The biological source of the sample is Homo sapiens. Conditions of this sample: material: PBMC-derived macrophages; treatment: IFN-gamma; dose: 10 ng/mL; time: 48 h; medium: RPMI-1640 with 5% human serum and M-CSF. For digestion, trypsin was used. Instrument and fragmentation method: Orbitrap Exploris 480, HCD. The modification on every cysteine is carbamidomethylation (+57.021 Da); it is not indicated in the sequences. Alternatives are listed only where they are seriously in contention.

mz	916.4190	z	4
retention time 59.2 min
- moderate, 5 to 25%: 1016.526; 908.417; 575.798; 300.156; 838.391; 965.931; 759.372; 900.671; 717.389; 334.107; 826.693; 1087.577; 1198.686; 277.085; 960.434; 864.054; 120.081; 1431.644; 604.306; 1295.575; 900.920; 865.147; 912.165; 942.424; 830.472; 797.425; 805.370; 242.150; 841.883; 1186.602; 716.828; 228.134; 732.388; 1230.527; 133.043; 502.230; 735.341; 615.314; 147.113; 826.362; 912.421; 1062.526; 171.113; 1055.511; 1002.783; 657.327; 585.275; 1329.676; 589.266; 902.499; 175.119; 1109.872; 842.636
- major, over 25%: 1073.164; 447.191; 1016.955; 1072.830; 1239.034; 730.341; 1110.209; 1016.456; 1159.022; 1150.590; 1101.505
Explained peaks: y1 = 147.113, y7 = 732.388, y9 = 902.499, y16^2+ = 908.417, y17^2+ = 965.931, y18^2+ = 1016.456, y20^2+ = 1101.505, y22^3+ = 826.362, y23^2+ = 1295.575, y23^3+ = 864.054, y27^3+ = 1002.783, y29^3+ = 1072.830, b2 = 171.113, b3 = 300.156, b4 = 447.191, b6 = 657.327, b9 = 960.434, b11 = 1186.602, b21^2+ = 1159.022, b22^2+ = 1239.034, b9-H2O = 942.424, b10-H2O = 1055.511, b22-NH3^2+ = 1230.527, precursor-NH3^4+ = 912.165, internal EM[+15.9949] = 277.085, internal GEM[+15.9949] = 334.107, internal ILCD = 502.230, F immonium = 120.081, C(cam) immonium = 133.043, y22^3+ iso1 = 826.693, precursor-NH3^4+ iso1 = 912.421, y18^2+ iso1 = 1016.955, y29^3+ iso1 = 1073.164
Rank 1: IGEM[+15.9949]PLTDSILCDGLTDAFHNCHM[+15.9949]GITAENVAK - 0.99
PTMs: oxidation on M4 and oxidation on M24 | Chemical formula: C153H244N42O54S4 | Error: -1.4 ppm | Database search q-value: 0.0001 | Organism: Homo sapiens